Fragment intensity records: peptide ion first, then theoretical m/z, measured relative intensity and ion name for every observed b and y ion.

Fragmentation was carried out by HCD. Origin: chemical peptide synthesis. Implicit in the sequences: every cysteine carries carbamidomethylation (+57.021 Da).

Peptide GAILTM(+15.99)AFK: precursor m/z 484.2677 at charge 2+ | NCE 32
129.066	130	b2
147.113	130	y1
242.150	470	b3
294.181	160	y2
355.234	20	b4
363.696	30	y6²⁺
365.218	150	y3
420.238	30	y7²⁺
512.254	140	y4
613.301	999	y5
726.385	979	y6
839.470	150	y7

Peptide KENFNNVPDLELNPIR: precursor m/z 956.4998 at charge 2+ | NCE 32
175.119	50	y1
258.145	20	b2
372.188	30	b3
385.256	90	y3
499.299	40	y4
519.256	30	b4
612.383	70	y5
633.299	30	b5
741.425	40	y6
747.342	40	b6
846.410	150	b7
854.509	180	y7
969.536	30	y8
1058.490	30	b9
1066.589	999	y9
1165.658	120	y10
1171.574	10	b10
1279.700	100	y11
1300.617	10	b11
1393.743	110	y12
1527.744	20	b13
1540.812	50	y13
1654.855	40	y14
1783.897	20	y15

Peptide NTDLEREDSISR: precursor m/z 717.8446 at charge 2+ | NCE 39
175.119	779	y1
216.098	450	b2
262.151	170	y2
331.125	230	b3
375.235	70	y3
431.723	300	y7²⁺
444.209	20	b4
462.267	999	y4
496.244	40	y8²⁺
552.786	819	y9²⁺
573.251	20	b5
577.294	250	y5
610.299	80	y10²⁺
660.823	30	y11²⁺
706.337	340	y6
729.353	70	b6
858.395	50	b7
973.422	460	b8
1060.454	180	b9
1173.538	50	b10
1260.570	70	b11

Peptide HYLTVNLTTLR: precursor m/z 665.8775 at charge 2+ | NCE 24
175.119	40	y1
288.203	10	y2
301.130	979	b2
389.251	30	y3
414.214	170	b3
490.298	50	y4
515.261	60	b4
597.348	60	y10²⁺
603.382	30	y5
614.330	50	b5
717.425	150	y6
728.373	10	b6
816.494	120	y7
841.457	30	b7
917.541	390	y8
942.504	20	b8
1030.625	999	y9
1156.636	20	b10
1193.689	350	y10

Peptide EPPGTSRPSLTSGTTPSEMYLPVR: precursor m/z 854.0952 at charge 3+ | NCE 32
175.119	150	y1
227.103	100	b2
371.240	290	y3
454.239	10	y7²⁺
484.324	140	y4
546.281	240	y9²⁺
596.805	40	y10²⁺
647.388	220	y5
675.840	30	y12²⁺
684.841	40	b14²⁺
778.428	270	y6
907.471	160	y7
994.503	270	y8
996.515	40	y18²⁺
1022.527	10	b10
1040.031	30	y19²⁺
1091.555	999	y9
1119.065	50	y21²⁺
1167.592	539	y22²⁺
1192.603	150	y10
1193.583	100	b23²⁺
1267.628	10	b13
1293.651	30	y11
1350.672	90	y12
1437.704	50	y13
1469.723	20	b15
1538.752	10	y14

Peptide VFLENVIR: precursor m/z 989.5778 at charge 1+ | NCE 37
175.119	909	y1
247.144	999	b2
288.203	160	y2
360.228	340	b3
387.271	80	y3
489.271	190	b4
501.314	450	y4
603.314	270	b5
702.382	170	b6
890.509	70	y7

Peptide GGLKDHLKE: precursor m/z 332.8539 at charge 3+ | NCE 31
115.050	333	b2
148.060	601	y1
228.134	32	b3
263.653	215	y4²⁺
276.155	688	y2
304.661	161	b6²⁺
321.166	161	y5²⁺
356.229	32	b4
385.214	999	y6²⁺
389.239	311	y3
425.251	86	b8²⁺
441.756	258	y7²⁺
470.267	97	y8²⁺
471.256	140	b5
526.298	225	y4
608.315	311	b6
641.325	301	y5
721.399	75	b7
769.420	225	y6

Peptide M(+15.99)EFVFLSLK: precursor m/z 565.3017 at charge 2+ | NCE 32
147.113	370	y1
260.197	230	y2
277.085	579	b2
347.229	549	y3
424.154	490	b3
427.263	20	y7²⁺
460.313	290	y4
523.222	70	b4
607.381	919	y5
670.291	30	b5
706.450	829	y6
853.518	999	y7
982.561	160	y8

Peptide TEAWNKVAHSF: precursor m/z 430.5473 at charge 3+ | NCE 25
166.086	669	y1
231.098	270	b2
253.118	170	y2
302.135	60	b3
390.177	60	y3
401.714	40	y7²⁺
461.214	120	y4
494.754	170	y8²⁺
530.272	999	y9²⁺
560.283	100	y5
594.793	330	y10²⁺
688.378	100	y6
802.421	190	y7

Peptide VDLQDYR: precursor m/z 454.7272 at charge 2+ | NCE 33
175.119	260	y1
215.103	260	b2
328.187	20	b3
338.182	999	y2
347.680	20	y5²⁺
453.209	200	y3
581.268	370	y4
694.352	589	y5
809.379	699	y6

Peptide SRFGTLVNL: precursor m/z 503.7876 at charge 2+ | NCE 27
132.102	140	y1
244.140	30	b2
246.145	420	y2
331.685	50	b6²⁺
345.213	30	y3
381.219	50	b7²⁺
438.240	10	b8²⁺
549.278	100	b5
662.362	819	b6
761.430	999	b7
875.473	330	b8

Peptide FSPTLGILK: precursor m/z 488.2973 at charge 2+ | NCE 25
147.113	20	y1
235.108	180	b2
260.197	20	y2
371.247	999	y7²⁺
414.763	40	y8²⁺
430.302	30	y4
543.386	40	y5
644.434	40	y6
741.487	390	y7
828.519	40	y8

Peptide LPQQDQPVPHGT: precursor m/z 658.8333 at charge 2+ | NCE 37
211.144	120	b2
304.164	10	y6²⁺
314.146	380	y3
339.203	60	b3
411.199	999	y4
467.261	50	b4
510.267	40	y5
582.288	100	b5
599.304	80	b11²⁺
602.291	110	y11²⁺
607.320	200	y6
710.347	250	b6
807.400	20	b7
850.405	40	y8
906.468	90	b8
978.464	50	y9
1106.522	30	y10
1203.575	10	y11

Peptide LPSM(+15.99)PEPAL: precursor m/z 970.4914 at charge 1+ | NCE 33
203.139	40	y2
211.144	90	b2
298.176	140	b3
300.192	999	y3
429.234	30	y4
445.212	529	b4
526.287	500	y5
542.264	40	b5
671.307	509	b6
673.323	40	y6
768.360	10	b7
839.397	70	b8
857.407	100	y8